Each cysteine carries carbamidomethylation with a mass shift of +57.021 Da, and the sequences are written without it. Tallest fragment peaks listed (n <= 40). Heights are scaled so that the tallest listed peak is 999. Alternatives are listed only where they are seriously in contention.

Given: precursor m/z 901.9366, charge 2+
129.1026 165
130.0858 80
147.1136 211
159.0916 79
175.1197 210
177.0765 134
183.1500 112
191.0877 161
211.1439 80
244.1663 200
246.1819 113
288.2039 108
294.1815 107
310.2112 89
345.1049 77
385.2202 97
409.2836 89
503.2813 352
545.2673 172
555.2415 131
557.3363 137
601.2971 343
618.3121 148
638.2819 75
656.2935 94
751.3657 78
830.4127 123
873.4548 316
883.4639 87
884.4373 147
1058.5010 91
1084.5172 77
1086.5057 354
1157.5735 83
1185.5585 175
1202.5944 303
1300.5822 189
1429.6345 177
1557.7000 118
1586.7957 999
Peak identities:
m/z 147.1136: y1
m/z 246.1819: y2
m/z 503.2813: y4
m/z 618.3121: y5
m/z 1202.5944: y11
m/z 1586.7957: y14
m/z 601.2971: b5
m/z 1086.5057: b10
m/z 1185.5585: b11
m/z 1300.5822: b12
m/z 1429.6345: b13
m/z 1557.7000: b14
m/z 129.1026: y1-18
m/z 130.0858: y1-17
m/z 1058.5010: a10
m/z 1157.5735: a11
m/z 385.2202: int(DIR)
m/z 159.0916: immonium W
Ranking:
* TDIRN[+0.9840]AGGNWVDEQVK (0.98)
Modifications: deamidation on N5; Elemental formula: C76H119N23O28; Theoretical neutral mass: 1801.8595 Da; Precursor mass error: -0.5 ppm; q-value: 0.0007; Taxon: Streptomyces rimosus; Measured neutral mass: 1801.859 Da; Residues whose order the peaks leave open: T1-D2, I3-N5, A6-W10

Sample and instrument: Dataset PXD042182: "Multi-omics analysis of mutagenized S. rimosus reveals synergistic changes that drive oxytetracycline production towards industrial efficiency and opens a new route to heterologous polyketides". The sample was prepared from Streptomyces rimosus subsp. rimosus. Experimental condition: material: cells. Proteolytic enzyme: trypsin. Acquired on Q Exactive HF. Fragment m/z values are singly charged equivalents where a charge could be assigned, and as recorded otherwise.